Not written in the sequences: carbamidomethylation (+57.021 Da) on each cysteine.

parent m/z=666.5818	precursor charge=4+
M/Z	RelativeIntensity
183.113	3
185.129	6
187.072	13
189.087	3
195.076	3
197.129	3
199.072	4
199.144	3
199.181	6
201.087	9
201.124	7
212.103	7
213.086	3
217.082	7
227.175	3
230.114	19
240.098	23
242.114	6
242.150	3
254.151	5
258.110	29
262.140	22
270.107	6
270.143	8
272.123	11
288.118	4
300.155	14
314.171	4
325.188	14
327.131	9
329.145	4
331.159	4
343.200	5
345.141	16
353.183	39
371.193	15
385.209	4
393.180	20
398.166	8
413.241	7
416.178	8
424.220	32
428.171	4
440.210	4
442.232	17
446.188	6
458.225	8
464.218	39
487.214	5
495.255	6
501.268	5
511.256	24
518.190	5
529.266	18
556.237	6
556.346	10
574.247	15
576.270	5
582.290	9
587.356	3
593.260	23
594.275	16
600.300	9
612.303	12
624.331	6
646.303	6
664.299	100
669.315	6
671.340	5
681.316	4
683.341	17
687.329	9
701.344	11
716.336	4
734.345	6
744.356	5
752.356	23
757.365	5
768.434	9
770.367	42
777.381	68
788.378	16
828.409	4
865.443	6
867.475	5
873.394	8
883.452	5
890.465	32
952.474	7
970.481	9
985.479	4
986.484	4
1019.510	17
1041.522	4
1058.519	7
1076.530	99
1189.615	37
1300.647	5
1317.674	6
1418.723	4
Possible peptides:
  EQIASTASISAADTQIGELIAEAMDK (firm, 99%)
PTMs: none
Error: -1.0 ppm
Backbone bonds with an ion: 18 of 25
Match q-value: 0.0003
Neutral mass: 2662.298 Da
Order taken from the database: E1-Q2, T6-A7, I9-D13, D25-K26
Explained peaks: 183.113 internal-SI-H2O, 185.129 internal-IA, 187.072 internal-AD, 189.087 internal-ST, 199.072 internal-DT-H2O, 199.181 internal-LI-CO, 201.087 internal-AE, 201.124 internal-SI, 217.082 internal-DT, 227.175 internal-LI, 230.114 a2, 240.098 b2-H2O, 242.150 internal-QI, 258.110 b2, 262.140 y2, 270.107 internal-ADT-H2O, 272.123 internal-AEA, 288.118 internal-ADT, 300.155 internal-IGE, 314.171 internal-IAE, 327.131 internal-DTQ-H2O, 331.159 internal-ASTA, 343.200 a3, 345.141 internal-DTQ, 353.183 b3-H2O, 371.193 b3, 385.209 internal-IAEA, 393.180 y3, 413.241 internal-IGEL, 416.178 internal-ADTQ, 424.220 b4-H2O, 442.232 b4, 458.225 internal-DTQI, 464.218 y4, 501.268 a5, 511.256 b5-H2O, 529.266 b5, 593.260 y5, 612.303 b6-H2O, 664.299 y6, 683.341 b7-H2O, 701.344 b7, 770.367 b8-H2O, 777.381 y7, 788.378 b8, 883.452 b9-H2O, 890.465 y8, 970.481 b10-H2O, 1019.510 y9, 1041.522 b11-H2O, 1058.519 y10-H2O, 1076.530 y10, 1189.615 y11, 1300.647 y12-NH3, 1317.674 y12, 1418.723 y13

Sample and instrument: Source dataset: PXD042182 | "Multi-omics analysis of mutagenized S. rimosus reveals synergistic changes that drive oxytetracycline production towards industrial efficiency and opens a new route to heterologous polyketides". The specimen is from Streptomyces rimosus subsp. rimosus. The sample: material: cells. The digestion used trypsin. Acquisition instrument: Q Exactive HF. Fragments with a clear isotope pattern were recalculated as singly charged ions.